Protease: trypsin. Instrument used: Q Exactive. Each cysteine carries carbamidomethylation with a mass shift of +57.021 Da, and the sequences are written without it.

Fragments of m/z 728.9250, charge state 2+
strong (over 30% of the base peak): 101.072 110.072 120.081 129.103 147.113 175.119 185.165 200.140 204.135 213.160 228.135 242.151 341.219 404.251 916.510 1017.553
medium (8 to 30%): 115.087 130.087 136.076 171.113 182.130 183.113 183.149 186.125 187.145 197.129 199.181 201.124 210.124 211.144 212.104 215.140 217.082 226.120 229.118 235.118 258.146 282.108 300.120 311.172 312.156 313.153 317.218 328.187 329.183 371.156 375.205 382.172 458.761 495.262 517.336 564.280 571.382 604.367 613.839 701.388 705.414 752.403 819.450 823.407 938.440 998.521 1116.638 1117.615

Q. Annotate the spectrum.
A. 147.113 y1 +K, 204.135 y2 +G, 317.218 y3 +L, 404.251 y4 +S, 517.336 y5 +I, 604.367 y6 +S, 705.414 y7 +T, 819.450 y8 +N, 916.510 y9 +P, 458.761 y9++, 1017.553 y10 +T, 1116.638 y11 +V, 213.160 b2 +VI, 341.219 b3 +Q, 129.103 y1-H2O, 130.087 y1-NH3, 186.125 y2-H2O, 613.839 y12-H2O++, 185.165 a2, 258.146 int. SLG, 311.172 int. QVT-H2O, 313.153 int. TPN, 329.183 int. QVT, 101.072 imm(Q)

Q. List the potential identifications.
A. VIQVTPNTSISLGK
How sure: 99%

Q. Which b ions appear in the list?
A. b2 and b3.

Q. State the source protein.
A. tRNA (adenine(58)-N(1))-methyltransferase non-catalytic subunit TRM6 (NCU09571, Q7S4M9), residues 23 to 36.